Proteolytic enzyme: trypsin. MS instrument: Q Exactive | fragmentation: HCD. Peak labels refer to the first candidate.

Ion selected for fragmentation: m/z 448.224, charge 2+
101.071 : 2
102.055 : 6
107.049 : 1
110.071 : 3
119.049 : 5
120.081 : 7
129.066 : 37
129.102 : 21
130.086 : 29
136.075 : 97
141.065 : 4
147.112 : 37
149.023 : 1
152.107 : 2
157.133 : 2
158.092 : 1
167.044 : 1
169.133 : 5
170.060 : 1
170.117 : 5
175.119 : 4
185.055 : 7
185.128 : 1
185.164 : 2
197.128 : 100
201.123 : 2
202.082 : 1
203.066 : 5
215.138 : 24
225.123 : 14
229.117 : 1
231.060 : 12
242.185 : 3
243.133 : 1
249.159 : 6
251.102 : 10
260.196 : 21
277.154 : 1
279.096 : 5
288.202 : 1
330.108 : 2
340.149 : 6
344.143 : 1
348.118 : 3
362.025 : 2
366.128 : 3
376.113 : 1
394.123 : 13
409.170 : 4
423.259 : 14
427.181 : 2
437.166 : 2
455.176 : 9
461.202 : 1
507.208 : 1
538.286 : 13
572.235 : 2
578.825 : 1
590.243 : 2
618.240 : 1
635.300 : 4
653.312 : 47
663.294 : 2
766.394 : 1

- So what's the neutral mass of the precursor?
  894.433 Da. Working: subtract the proton mass 1.00728 from the m/z, then multiply by 2.

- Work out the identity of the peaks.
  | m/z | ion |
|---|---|
| 147.112 | y1+ +K |
| 260.196 | y2+ +L |
| 423.259 | y3+ +Y |
| 538.286 | y4+ +D |
| 653.312 | y5+ +D |
| 766.394 | y6+ +I |
| 243.133 | b2+ +EI |
| 129.102 | y1-H2O+ |
| 130.086 | y1-NH3+ |
| 242.185 | y2-H2O+ |
| 635.300 | y5-H2O+ |
| 225.123 | b2-H2O+ |
| 340.149 | b3-H2O+ |
| 455.176 | b4-H2O+ |
| 618.240 | b5-H2O+ |
| 102.055 | a1+ |
| 215.138 | a2+ |
| 201.123 | int. ID-CO |
| 203.066 | int. DD-CO |
| 229.117 | int. ID |
| 231.060 | int. DD |
| 249.159 | int. YL-CO |
| 251.102 | int. DY-CO |
| 277.154 | int. YL |
| 279.096 | int. DY |
| 344.143 | int. IDD |
| 394.123 | int. DDY |
| 507.208 | int. IDDY |
| 136.075 | immonium Y |

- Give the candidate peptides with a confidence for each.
  EIDDYLK [99%]

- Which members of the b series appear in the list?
  b2.

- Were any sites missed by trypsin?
  It has none.

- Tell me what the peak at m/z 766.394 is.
  m/z 766.394, ion y6+, the last 6 residues (IDDYLK), charge 1+.

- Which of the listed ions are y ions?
  y1, y2, y3, y4, y5 and y6.